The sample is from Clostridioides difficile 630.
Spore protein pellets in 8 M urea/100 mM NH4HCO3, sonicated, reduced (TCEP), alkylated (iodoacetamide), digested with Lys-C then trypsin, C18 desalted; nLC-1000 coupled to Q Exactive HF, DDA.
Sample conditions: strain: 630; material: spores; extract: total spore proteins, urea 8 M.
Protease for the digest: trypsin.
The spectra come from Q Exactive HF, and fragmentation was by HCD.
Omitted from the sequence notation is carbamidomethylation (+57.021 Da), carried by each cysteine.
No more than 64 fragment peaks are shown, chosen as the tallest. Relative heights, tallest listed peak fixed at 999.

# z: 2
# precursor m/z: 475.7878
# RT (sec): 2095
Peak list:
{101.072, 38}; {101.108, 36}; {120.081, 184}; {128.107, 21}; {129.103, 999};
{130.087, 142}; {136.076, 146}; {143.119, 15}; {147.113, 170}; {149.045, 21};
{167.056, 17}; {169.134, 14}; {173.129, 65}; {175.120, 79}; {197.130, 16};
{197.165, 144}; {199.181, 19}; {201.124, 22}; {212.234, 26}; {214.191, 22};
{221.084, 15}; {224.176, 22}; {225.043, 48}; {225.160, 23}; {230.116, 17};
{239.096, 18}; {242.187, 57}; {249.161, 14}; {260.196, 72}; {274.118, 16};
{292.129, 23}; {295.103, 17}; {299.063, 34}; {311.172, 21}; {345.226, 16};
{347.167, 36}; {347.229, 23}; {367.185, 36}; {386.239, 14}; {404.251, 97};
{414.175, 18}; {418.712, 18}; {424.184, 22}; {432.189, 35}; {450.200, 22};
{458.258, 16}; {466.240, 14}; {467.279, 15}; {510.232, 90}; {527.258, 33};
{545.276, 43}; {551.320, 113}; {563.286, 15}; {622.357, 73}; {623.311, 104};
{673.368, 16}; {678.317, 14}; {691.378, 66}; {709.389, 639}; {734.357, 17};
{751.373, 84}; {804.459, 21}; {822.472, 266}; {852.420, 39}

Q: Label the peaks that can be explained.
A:
m/z 147.113: y1
m/z 260.196: y2
m/z 347.229: y3
m/z 404.251: y4
m/z 551.320: y5
m/z 622.357: y6
m/z 709.389: y7
m/z 822.472: y8
m/z 242.187: b2
m/z 691.378: b7
m/z 804.459: b8
m/z 129.103: y1-H2O
m/z 130.087: y1-NH3
m/z 386.239: y4-H2O
m/z 224.176: b2-H2O
m/z 225.160: b2-NH3
m/z 673.368: b7-H2O
m/z 101.108: a1
m/z 214.191: a2
m/z 467.279: precursor-NH3++
m/z 173.129: internal-IS-CO
m/z 201.124: internal-IS
m/z 274.118: internal-FGS-H2O
m/z 292.129: internal-FGS
m/z 120.081: imm(F)

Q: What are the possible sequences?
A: KISAFGSLK - firm